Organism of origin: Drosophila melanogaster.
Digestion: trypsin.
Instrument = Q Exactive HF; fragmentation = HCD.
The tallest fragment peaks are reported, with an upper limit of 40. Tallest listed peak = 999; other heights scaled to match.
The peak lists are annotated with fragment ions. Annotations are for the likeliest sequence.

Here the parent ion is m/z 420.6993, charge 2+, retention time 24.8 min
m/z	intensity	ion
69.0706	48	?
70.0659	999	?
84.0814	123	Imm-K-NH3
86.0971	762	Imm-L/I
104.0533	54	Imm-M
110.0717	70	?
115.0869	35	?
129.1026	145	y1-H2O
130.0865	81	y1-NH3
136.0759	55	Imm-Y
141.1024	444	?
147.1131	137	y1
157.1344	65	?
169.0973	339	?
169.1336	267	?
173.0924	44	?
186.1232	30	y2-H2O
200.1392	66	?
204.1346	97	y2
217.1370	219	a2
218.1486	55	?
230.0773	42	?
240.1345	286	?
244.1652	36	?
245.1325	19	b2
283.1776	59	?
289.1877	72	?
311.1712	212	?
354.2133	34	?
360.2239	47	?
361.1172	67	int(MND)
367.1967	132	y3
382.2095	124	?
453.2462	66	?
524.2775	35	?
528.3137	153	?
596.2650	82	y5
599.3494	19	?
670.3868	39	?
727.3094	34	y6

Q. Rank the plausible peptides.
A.
  IMNDYGK [99%]

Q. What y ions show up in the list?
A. y1, y2, y3, y5 and y6.